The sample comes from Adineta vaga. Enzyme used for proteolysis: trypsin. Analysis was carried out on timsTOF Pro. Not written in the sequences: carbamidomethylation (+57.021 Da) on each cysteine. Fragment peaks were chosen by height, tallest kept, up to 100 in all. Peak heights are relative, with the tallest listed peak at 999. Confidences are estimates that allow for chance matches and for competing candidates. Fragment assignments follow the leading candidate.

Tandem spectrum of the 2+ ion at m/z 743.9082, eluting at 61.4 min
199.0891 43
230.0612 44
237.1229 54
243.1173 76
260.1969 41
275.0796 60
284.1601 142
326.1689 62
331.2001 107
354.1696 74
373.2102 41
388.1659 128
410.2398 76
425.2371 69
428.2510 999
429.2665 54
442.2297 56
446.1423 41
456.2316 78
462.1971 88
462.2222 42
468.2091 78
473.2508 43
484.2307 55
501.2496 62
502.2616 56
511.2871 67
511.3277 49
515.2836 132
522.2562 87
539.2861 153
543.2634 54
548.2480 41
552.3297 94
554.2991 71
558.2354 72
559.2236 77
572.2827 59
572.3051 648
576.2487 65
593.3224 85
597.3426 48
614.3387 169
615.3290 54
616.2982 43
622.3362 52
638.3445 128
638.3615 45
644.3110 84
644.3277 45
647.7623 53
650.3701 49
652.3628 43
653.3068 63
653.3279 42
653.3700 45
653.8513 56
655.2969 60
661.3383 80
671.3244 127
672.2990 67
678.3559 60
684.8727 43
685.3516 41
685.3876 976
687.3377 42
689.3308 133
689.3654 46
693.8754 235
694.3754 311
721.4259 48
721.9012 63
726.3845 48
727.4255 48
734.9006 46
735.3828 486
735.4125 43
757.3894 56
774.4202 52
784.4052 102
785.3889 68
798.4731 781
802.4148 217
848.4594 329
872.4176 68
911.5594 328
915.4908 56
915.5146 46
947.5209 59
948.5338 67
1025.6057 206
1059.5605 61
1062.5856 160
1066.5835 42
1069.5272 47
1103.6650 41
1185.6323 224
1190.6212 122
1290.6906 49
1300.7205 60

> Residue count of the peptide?
14 residues in total.

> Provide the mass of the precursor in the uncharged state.
Evaluating 2 × (m/z − 1.00728) gives 1485.802 Da.

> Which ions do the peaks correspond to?
internal CN at 275.0796, b3-H2O at 284.1601, y3 at 331.2001, internal ICN at 388.1659, y4-H2O at 410.2398, y4 at 428.2510, b4 at 462.1971, internal ICNL at 501.2496, y5 at 515.2836, a5 at 548.2480, y6-H2O at 554.2991, b5-H2O at 558.2354, b5-NH3 at 559.2236, y6 at 572.3051, b5 at 576.2487, y11 2+ at 593.3224, a6 at 661.3383, b6-H2O at 671.3244, b6-NH3 at 672.2990, y13-NH3 2+ at 684.8727, y7 at 685.3876, b6 at 689.3308, p-H2O 2+ at 734.9006, p-NH3 2+ at 735.3828, a7 at 774.4202, b7-H2O at 784.4052, b7-NH3 at 785.3889, y8 at 798.4731, b7 at 802.4148, y9 at 911.5594, b8 at 915.4908, y10 at 1025.6057, b10 at 1059.5605, y11 at 1185.6323

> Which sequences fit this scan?
TSICNLILGSPPSK
How sure: fairly high, 90%
Probably mixed in: VPVENVLGGVGNGFK [z=2] - b4 at 425.2371, b5 at 539.2861, y7 at 678.3559, y9 at 848.4594, y12 at 1190.6212